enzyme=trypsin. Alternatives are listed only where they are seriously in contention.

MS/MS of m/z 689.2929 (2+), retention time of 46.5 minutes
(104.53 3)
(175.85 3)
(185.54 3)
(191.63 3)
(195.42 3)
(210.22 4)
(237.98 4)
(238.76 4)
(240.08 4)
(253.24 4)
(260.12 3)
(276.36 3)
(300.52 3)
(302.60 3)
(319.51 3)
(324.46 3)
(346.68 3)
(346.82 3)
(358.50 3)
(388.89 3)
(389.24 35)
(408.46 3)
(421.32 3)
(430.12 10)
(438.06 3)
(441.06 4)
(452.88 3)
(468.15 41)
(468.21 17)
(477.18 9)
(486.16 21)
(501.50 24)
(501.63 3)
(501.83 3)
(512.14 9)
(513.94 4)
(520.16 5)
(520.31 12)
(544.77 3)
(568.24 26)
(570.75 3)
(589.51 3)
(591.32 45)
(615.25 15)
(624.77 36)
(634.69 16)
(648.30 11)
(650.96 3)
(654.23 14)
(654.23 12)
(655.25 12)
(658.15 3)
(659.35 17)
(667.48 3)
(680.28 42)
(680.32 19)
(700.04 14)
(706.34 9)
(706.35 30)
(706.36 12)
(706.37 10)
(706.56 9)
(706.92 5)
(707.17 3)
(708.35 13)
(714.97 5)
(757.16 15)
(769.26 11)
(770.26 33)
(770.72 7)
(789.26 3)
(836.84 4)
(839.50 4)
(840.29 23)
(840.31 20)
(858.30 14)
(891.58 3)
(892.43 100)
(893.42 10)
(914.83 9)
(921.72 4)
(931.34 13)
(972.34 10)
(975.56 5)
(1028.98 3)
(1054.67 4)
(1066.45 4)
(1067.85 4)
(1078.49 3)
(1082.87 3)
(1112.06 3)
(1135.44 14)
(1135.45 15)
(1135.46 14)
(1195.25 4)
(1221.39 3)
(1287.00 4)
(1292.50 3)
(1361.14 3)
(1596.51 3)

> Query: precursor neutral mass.
1376.571 Da, where the mass equals 2 times (m/z − 1.00728).

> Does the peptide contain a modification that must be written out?
Yes, the peptide carries phosphorylation on Y3.

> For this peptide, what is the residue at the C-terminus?
That is lysine (K).

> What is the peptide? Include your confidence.
ELY(ph)WDAMLEK
Conf.: 99%

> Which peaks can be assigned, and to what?
y7 (892.43), y5 (591.32), precursor-18(2+) (680.28), b3-18 (468.15), y9(2+) (624.77), y3 (389.24), y8(2+) (568.24), b6-18 (840.29), b3 (486.16), y8 (1135.45), b6 (858.30), b4-18 (654.23), b5-18 (769.26), internal-Y(ph)W (430.12), y6 (706.34)